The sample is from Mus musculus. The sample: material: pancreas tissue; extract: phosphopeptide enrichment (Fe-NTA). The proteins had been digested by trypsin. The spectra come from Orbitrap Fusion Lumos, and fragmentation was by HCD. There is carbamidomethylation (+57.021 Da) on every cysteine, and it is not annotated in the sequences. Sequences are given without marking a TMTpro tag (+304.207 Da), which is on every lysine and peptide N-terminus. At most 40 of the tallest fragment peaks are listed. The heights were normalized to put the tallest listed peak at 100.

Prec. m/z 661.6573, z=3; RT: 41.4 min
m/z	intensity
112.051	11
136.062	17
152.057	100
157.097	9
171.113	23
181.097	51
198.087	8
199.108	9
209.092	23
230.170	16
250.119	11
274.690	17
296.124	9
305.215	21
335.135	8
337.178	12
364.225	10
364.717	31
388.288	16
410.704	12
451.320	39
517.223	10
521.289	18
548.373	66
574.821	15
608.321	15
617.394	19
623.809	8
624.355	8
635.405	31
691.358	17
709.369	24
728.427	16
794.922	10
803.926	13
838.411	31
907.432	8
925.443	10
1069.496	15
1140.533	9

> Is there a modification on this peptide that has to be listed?
Yes. Mods: phosphorylation on S11.

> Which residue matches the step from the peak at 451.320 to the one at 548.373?
The two peaks differ by 97.053; this matches proline (P), residue mass 97.053.

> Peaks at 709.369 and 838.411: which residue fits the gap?
Between the peaks lies a gap of 129.042, matching glutamate (E), for which the residue mass is 129.043.

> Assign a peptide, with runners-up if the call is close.
TDSTESSGAQS[Phospho]PK
Certainty: 98%
Could also be: none in contention

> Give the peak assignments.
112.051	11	none
136.062	17	none
152.057	100	none
157.097	9	none
171.113	23	none
181.097	51	none
198.087	8	none
199.108	9	none
209.092	23	none
230.170	16	none
250.119	11	none
274.690	17	y2 2+
296.124	9	none
305.215	21	tag ion
335.135	8	none
337.178	12	none
364.225	10	none
364.717	31	none
388.288	16	none
410.704	12	none
451.320	39	y1
517.223	10	none
521.289	18	b2
548.373	66	y2
574.821	15	none
608.321	15	b3
617.394	19	y3-H3PO4
623.809	8	none
624.355	8	none
635.405	31	none
691.358	17	b4-H2O
709.369	24	b4
728.427	16	none
794.922	10	none
803.926	13	none
838.411	31	b5
907.432	8	b6-H2O
925.443	10	b6
1069.496	15	b8
1140.533	9	b9

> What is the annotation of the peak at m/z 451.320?
The peak at m/z 451.320 comes from y1, that is, the last residue (K), charge 1+.

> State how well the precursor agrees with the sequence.
m/z calculated: 661.6570. Resulting error: +0.5 ppm.